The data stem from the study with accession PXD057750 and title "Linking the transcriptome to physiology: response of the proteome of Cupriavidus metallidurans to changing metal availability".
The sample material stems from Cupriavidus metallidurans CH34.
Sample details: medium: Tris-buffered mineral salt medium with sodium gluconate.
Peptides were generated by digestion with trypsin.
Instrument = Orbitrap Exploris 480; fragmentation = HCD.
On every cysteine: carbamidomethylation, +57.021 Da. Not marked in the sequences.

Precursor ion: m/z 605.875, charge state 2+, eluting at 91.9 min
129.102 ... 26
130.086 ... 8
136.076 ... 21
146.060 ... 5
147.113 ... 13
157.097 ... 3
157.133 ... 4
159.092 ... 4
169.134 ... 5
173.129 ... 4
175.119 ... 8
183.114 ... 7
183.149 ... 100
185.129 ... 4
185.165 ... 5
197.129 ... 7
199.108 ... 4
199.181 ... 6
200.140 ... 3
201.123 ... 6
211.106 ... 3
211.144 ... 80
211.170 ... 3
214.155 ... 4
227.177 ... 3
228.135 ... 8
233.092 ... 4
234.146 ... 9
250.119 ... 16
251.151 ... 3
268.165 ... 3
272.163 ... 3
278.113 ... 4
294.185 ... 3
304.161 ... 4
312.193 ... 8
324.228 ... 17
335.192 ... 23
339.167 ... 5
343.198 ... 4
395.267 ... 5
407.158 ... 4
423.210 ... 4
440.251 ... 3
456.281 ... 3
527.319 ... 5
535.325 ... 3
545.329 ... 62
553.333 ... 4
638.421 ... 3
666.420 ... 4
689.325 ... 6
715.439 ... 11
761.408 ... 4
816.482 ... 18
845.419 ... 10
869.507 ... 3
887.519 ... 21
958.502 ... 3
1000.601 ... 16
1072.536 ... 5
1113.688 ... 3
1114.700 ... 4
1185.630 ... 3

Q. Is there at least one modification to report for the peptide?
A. No, nothing to report.

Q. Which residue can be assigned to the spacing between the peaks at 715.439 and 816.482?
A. gap=101.043; residue=threonine (T); residue mass=101.048

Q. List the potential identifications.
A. PLLATGLPITSK
Confidence in the match: very strong, 99%

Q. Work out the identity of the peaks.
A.
y1 147.113
y2 234.146
y3 335.192
y5 545.329
y7 715.439
y8 816.482
y9 887.519
y10 1000.601
y11 1113.688
b2 211.144
b3 324.228
b4 395.267
b6 553.333
b7 666.420
y1-H2O 129.102
y1-NH3 130.086
y5-H2O 527.319
y9-H2O 869.507
b6-H2O 535.325
a2 183.149
a7 638.421
int(LA-CO) 157.133
int(LA) 185.129
int(LL-CO) 199.181
int(LL) 227.177
int(GLP) 268.165
int(TGL) 272.163
int(PIT) 312.193
int(LATG) 343.198
y11 13C 1114.700

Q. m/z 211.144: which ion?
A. m/z 211.144 corresponds to b2, i.e. the first 2 residues (PL), charge 1+.

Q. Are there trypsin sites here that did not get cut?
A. No missed sites.